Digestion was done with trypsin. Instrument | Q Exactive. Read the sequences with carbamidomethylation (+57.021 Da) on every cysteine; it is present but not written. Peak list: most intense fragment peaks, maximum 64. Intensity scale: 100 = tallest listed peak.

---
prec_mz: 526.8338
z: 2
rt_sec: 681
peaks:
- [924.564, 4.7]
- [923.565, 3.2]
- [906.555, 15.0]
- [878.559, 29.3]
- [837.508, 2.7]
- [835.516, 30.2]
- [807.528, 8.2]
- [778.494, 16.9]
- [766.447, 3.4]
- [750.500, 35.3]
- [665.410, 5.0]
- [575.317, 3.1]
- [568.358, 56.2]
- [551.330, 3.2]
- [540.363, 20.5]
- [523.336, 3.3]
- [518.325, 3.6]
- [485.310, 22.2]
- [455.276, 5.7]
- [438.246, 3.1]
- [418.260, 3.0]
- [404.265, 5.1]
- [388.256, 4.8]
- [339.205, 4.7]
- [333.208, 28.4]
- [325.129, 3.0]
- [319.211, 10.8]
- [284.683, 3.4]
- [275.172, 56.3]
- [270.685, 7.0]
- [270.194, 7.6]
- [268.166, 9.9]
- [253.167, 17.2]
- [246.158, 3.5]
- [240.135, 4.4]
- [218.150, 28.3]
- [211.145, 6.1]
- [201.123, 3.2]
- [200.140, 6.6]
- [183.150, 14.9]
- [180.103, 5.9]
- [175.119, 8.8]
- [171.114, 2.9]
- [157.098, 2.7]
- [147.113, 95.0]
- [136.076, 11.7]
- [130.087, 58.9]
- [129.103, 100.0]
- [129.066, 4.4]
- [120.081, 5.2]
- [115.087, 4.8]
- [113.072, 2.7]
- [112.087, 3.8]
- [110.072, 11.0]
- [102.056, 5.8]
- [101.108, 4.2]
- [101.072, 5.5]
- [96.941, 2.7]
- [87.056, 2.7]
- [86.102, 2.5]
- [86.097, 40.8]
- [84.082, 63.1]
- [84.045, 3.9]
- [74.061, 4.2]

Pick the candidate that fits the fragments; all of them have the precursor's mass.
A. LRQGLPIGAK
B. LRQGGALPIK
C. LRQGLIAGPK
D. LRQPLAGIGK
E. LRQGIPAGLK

Answer: A
Count the b and y ions that match: 15 for A, 4 for B, 7 for C, 3 for D and 10 for E.

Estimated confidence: confident, 99%
Fragment assignments: y1+ at 147.113, y2+ at 218.150, y3+ at 275.172, y4+ at 388.256, y5+ at 485.310, b2+ at 270.194, b4+ at 455.276, b5+ at 568.358, b5++ at 284.683, b6+ at 665.410, b6++ at 333.208, b7+ at 778.494, b8+ at 835.516, b8++ at 418.260, b9+ at 906.555, y1-H2O+ at 129.103, y1-NH3+ at 130.087, y2-H2O+ at 200.140, y2-NH3+ at 201.123, y8-NH3+ at 766.447, b2-NH3+ at 253.167, b4-NH3+ at 438.246, b5-NH3+ at 551.330, a5+ at 540.363, a7+ at 750.500, a9+ at 878.559, parent-NH3++ at 518.325, GA internal at 129.066, GL internal at 171.114, LP-CO internal at 183.150, LP internal at 211.145, GLP internal at 268.166, PIGA internal at 339.205, Imm-Q-NH3 at 84.045, Imm-K-NH3 at 84.082, Imm-L/I at 86.097, Imm-Q at 101.072, Imm-K at 101.108, Imm-R-NH3 at 112.087